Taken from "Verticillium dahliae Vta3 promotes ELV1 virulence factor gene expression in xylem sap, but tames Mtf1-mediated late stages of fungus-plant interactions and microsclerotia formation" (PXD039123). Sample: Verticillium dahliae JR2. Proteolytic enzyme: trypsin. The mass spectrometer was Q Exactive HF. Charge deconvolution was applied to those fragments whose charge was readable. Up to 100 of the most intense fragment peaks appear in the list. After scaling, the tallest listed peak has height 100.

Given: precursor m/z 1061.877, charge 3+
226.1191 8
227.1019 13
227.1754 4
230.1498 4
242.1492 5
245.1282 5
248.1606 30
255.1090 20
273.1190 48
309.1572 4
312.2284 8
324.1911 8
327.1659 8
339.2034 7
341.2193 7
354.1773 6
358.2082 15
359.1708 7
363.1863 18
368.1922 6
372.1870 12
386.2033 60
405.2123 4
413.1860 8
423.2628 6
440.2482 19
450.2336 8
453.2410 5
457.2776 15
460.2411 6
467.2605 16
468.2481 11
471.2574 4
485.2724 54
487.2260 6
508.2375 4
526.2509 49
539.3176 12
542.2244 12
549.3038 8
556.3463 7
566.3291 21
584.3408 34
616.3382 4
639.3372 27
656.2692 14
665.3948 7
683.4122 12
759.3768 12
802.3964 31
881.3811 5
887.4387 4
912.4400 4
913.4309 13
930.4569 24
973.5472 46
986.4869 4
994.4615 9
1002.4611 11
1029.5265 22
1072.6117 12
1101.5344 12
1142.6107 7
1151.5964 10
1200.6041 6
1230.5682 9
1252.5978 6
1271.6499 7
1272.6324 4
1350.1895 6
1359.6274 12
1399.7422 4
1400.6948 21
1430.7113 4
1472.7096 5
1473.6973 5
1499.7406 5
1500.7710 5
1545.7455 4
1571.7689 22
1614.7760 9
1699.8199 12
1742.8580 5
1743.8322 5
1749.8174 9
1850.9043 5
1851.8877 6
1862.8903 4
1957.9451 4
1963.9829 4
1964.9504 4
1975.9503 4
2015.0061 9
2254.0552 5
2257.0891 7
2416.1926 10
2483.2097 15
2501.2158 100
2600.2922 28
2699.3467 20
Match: GSQLVVVPFNQGSKQDVEELVQYIYDTK (prob. 99%)
Elemental formula: C143H223N35O47 | Calculated mass: 3182.6136 Da | Share of listed intensity explained: 65% | Bond coverage: 19 of 27 | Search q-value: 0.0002 | Observed mass: 3182.609 Da
Peaks accounted for: 248.1606: y2, 363.1863: y3, 526.2509: y4, 639.3372: y5, 802.3964: y6, 930.4569: y7, 1029.5265: y8, 1142.6107: y9, 1271.6499: y10, 1400.6948: y11, 1614.7760: y13, 1742.8580: y14, 2015.0061: y17, 2257.0891: y19, 2501.2158: y21, 2600.2922: y22, 2699.3467: y23, 1350.1895: y23++, 273.1190: b3, 386.2033: b4, 485.2724: b5, 584.3408: b6, 683.4122: b7, 230.1498: y2-H2O, 508.2375: y4-H2O, 912.4400: y7-H2O, 913.4309: y7-NH3, 2483.2097: y21-H2O, 255.1090: b3-H2O, 368.1922: b4-H2O, 467.2605: b5-H2O, 468.2481: b5-NH3, 566.3291: b6-H2O, 665.3948: b7-H2O, 245.1282: a3, 358.2082: a4, 457.2776: a5, 556.3463: a6, 242.1492: int QL, 312.2284: int LVV, 341.2193: int QLV, 359.1708: int PFN, 372.1870: int KQD, 405.2123: int QYI, 471.2574: int KQDV